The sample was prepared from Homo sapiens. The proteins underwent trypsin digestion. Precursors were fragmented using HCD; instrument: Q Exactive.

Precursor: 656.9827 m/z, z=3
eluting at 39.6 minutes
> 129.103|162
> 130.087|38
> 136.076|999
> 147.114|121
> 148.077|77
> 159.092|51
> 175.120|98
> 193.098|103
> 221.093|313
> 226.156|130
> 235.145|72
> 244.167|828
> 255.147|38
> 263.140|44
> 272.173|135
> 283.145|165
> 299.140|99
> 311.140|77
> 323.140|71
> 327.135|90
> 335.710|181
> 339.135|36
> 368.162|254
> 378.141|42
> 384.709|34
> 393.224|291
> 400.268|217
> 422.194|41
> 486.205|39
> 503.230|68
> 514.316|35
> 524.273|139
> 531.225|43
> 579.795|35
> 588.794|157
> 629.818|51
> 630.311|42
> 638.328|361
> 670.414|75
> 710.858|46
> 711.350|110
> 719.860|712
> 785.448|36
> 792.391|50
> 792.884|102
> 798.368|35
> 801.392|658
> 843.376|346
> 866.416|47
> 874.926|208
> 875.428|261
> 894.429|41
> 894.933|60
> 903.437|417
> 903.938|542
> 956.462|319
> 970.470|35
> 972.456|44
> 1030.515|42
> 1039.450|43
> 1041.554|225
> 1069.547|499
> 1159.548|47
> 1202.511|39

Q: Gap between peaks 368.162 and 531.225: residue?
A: The step is 163.063; tyrosine (Y) has residue mass 163.063 and matches it.

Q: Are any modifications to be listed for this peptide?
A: Yes, the peptide has deamidation on N9.

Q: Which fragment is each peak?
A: 175.120 -> y1, 272.173 -> y2, 400.268 -> y3, 514.316 -> y4, 670.414 -> y5, 335.710 -> y5++, 393.224 -> y6++, 524.273 -> y8++, 588.794 -> y9++, 638.328 -> y10++, 719.860 -> y11++, 801.392 -> y12++, 874.926 -> y13++, 903.437 -> y14++, 221.093 -> b2, 368.162 -> b3, 531.225 -> b4, 255.147 -> y2-NH3, 384.709 -> y6-NH3++, 1030.515 -> y8-NH3, 1159.548 -> y9-NH3, 629.818 -> y10-NH3++, 710.858 -> y11-H2O++, 711.350 -> y11-NH3++, 792.391 -> y12-H2O++, 792.884 -> y12-NH3++, 866.416 -> y13-NH3++, 894.429 -> y14-H2O++, 894.933 -> y14-NH3++, 193.098 -> a2, 503.230 -> a4, 226.156 -> internal KP, 235.145 -> internal YV-CO, 263.140 -> internal YV, 283.145 -> internal FY-CO, 299.140 -> internal YY-CO, 311.140 -> internal FY, 327.135 -> internal YY, 136.076 -> imm(Y), 875.428 -> y13++ isotope, 903.938 -> y14++ isotope

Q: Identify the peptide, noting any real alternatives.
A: YGFYYVEFN[+0.9840]DRNKPR
Probability: 0.98

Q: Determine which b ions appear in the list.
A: b2, b3 and b4.